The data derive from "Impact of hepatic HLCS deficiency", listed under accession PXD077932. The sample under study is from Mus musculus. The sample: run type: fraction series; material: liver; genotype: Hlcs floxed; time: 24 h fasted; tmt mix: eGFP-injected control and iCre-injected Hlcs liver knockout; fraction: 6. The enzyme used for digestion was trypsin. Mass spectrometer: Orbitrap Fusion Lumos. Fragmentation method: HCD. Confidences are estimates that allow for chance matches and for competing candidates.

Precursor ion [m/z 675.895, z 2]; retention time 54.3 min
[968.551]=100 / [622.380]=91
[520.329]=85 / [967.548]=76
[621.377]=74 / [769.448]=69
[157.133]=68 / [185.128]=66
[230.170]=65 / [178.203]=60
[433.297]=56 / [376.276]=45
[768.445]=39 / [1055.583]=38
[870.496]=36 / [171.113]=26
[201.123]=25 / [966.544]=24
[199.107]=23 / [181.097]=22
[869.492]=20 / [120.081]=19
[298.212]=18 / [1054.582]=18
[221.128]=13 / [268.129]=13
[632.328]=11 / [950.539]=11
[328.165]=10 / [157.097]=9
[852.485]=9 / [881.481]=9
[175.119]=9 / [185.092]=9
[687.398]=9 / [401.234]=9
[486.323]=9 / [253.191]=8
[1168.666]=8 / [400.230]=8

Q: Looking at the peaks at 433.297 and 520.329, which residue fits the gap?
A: The spacing of 87.032 matches serine (S), whose residue mass is 87.032.

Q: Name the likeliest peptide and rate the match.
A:
* ALLSPTFTSGK(+229.16) (prob. 99%)

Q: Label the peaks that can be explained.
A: y1 +K(+229.16) (376.276) | y2 +G (433.297) | y3 +S (520.329) | y4 +T (621.377) | y5 +F (768.445) | y6 +T (869.492) | y7 +P (966.544) | b2 +AL (185.128) | b3 +L (298.212) | a2 (157.133) | imm(F) (120.081) | cleaved tag (230.170)